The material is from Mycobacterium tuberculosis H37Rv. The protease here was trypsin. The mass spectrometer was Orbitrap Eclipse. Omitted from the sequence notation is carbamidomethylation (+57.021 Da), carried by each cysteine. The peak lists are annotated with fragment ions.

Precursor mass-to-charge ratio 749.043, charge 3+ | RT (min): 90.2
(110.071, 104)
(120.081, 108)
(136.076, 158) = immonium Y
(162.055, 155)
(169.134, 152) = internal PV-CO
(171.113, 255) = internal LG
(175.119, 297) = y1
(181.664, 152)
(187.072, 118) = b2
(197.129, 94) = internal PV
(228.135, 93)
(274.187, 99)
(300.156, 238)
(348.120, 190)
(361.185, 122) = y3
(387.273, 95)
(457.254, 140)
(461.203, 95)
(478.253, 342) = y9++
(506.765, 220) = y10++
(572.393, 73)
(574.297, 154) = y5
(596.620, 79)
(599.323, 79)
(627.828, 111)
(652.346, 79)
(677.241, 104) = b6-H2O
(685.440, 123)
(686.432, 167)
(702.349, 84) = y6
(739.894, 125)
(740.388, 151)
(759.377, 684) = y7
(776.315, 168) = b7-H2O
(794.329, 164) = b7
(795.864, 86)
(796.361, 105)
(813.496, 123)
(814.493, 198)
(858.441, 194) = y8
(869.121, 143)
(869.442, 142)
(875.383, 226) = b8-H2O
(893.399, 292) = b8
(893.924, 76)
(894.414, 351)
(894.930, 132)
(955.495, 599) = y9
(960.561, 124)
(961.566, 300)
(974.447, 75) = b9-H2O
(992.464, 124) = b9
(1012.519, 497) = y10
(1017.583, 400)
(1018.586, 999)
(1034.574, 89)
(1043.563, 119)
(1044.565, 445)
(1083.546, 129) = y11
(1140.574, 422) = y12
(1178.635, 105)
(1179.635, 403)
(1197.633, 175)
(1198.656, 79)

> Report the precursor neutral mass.
2244.107 Da, which is the difference m/z − 1.00728 multiplied by 3.

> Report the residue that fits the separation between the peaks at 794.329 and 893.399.
The peaks are 99.070 apart, matching valine (V) with residue mass 99.068.

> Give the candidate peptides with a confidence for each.
EGETYDVVVLGAGPVGQNVADR (prob. 99%)

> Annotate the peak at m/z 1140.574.
m/z: 1140.574 | Ion: y12 | Description: the last 12 residues (GAGPVGQNVADR), charge 1+